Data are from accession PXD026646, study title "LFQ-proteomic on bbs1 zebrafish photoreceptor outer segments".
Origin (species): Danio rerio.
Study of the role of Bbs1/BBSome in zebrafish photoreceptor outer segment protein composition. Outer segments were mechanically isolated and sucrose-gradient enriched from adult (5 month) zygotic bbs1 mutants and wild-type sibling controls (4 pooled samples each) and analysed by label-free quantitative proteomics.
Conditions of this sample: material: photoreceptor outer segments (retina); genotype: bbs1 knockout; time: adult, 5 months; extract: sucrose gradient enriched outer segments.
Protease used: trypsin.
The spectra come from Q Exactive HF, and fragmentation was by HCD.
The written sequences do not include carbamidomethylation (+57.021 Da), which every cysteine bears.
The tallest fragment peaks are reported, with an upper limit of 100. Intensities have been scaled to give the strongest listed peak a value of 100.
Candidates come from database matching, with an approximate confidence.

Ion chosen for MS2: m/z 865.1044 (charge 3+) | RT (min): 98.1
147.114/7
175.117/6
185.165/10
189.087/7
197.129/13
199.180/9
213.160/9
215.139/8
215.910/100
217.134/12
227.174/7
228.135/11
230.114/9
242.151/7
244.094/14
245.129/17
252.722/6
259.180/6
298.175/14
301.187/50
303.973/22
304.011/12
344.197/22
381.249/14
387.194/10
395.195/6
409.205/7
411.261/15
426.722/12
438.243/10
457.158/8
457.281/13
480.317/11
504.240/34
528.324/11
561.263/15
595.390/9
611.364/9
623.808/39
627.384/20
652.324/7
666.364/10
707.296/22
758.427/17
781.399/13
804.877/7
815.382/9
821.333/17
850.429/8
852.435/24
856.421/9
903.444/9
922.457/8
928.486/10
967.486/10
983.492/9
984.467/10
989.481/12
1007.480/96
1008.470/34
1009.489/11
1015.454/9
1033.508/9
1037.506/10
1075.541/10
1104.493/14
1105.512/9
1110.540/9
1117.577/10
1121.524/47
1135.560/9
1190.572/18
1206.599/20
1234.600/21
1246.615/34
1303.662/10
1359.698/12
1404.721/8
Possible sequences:
1. FPVIAVMSTGNELLNPEDDLHPGK | 95%
PTMs: none
Matched intensity: 54%
Bonds covered: 16 of 23
Protein: Gephyrin (gphnb, A0A8M9PSF7)
Position in protein: 558-581
What each peak is: 147.114 [y1]; 185.165 [int VI-CO]; 189.087 [int ST]; 197.129 [int PV]; 199.180 [int LL-CO]; 213.160 [int VI]; 217.134 [a2]; 227.174 [int LL]; 228.135 [int LN]; 244.094 [int NE]; 245.129 [b2]; 301.187 [y3]; 344.197 [b3]; 381.249 [int PVIA]; 438.243 [y4]; 457.158 [int PEDD]; 457.281 [b4]; 480.317 [int PVIAV]; 504.240 [y9^2]; 528.324 [b5]; 561.263 [y10^2]; 627.384 [b6]; 666.364 [y6]; 707.296 [int PEDDLH]; 758.427 [b7]; 781.399 [y7]; 815.382 [y15-H2O^2]; 928.486 [b9-H2O]; 989.481 [y9-H2O]; 1007.480 [y9]; 1033.508 [y19^2]; 1104.493 [y10-NH3]; 1117.577 [b11]; 1121.524 [y10]; 1234.600 [y11]; 1246.615 [b12]; 1359.698 [b13]